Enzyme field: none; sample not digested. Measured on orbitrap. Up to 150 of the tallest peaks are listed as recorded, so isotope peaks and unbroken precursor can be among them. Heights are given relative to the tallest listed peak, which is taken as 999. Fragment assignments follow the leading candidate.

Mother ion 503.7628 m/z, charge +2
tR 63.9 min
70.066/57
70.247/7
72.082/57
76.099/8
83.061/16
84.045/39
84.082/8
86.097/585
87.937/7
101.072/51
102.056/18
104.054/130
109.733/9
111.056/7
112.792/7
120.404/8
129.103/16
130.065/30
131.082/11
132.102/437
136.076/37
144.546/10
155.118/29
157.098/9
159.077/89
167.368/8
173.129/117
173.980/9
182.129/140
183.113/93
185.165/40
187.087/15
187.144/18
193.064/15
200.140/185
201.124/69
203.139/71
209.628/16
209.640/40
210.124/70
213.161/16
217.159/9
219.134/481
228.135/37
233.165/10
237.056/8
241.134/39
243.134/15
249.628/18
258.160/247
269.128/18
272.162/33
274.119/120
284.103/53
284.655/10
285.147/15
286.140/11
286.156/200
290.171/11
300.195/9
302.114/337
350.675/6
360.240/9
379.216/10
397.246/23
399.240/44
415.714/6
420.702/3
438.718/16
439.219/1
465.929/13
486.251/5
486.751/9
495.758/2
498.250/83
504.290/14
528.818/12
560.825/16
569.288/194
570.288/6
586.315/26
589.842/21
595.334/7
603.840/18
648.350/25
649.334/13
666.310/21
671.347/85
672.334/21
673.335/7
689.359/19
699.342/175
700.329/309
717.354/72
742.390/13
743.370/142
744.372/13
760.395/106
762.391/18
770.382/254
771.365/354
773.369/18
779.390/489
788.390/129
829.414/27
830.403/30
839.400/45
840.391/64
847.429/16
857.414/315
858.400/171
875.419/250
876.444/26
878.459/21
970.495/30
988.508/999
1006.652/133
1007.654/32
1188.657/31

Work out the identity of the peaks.
72.08 imm(V); 84.05 imm(Q-NH3); 86.10 imm(L/I); 101.07 a1; 104.05 imm(M); 131.08 internal AS-CO; 132.10 y1; 159.08 internal AS; 200.14 a2; 201.12 y2-H2O; 210.12 b2-H2O; 219.13 y2; 228.14 b2; 249.63 b4-NH3²⁺; 272.16 y3-H2O; 284.66 b5-H2O²⁺; 285.15 b5-NH3²⁺; 290.17 y3; 498.25 b4-NH3; 569.29 b5-NH3; 570.29 b5-NH3 isotope; 586.32 b5; 648.35 y6; 689.36 a6; 699.34 b6-H2O; 700.33 b6-NH3; 717.35 b6; 760.40 a7; 770.38 b7-H2O; 771.37 b7-NH3; 779.39 y7; 788.39 b7; 847.43 a8; 857.41 b8-H2O; 858.40 b8-NH3; 875.42 b8; 878.46 y8

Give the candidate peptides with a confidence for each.
QVMRAMASL (very strong, 99%)

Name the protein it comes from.
Plectin (PLEC, Q15149), residues 47 to 55.

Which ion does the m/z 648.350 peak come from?
mz=648.350; ion=y6; description=the last 6 residues (RAMASL), charge 1+

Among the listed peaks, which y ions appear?
y1, y2, y3, y6, y7 and y8.

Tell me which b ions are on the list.
b2, b5, b6, b7 and b8.